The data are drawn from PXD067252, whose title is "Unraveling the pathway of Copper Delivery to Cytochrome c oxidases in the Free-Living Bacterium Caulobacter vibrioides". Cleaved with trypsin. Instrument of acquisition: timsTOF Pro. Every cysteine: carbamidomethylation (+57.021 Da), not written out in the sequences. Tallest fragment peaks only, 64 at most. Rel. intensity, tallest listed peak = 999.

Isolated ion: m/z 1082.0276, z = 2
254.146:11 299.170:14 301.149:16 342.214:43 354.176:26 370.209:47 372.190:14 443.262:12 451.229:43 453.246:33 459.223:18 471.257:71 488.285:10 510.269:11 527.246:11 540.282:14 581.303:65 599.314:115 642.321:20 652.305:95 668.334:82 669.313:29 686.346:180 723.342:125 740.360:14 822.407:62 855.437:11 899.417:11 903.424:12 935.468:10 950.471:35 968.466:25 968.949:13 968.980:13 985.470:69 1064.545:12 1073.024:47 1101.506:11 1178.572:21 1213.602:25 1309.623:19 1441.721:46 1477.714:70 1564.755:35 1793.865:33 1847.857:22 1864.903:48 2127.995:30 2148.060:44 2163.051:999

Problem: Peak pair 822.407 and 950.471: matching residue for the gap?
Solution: A residue mass of 128.059, that of glutamine (Q), matches the observed gap of 128.064.

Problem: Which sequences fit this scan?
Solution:
1. GAVAATQSPAMDIQVASNFER - near certain, 99%

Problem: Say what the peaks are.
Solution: y(3) (451.229), y(5) (652.305), y(6) (723.342), y(7) (822.407), y(8) (950.471), y(10) (1178.572), y(11) (1309.623), y(13) (1477.714), y(14) (1564.755), y(16) (1793.865), y(17) (1864.903), y(18)++ (968.466), b(4) (299.170), b(5) (370.209), b(6) (471.257), b(7) (599.314), b(8) (686.346), b(11) (985.470), b(13) (1213.602), y(17)-NH3 (1847.857), b(6)-H2O (453.246), b(7)-H2O (581.303), b(8)-H2O (668.334), b(8)-NH3 (669.313), a(5) (342.214), a(6) (443.262), prec-H2O++ (1073.024), prec (2163.051), int ATQ (301.149), int AATQ (372.190)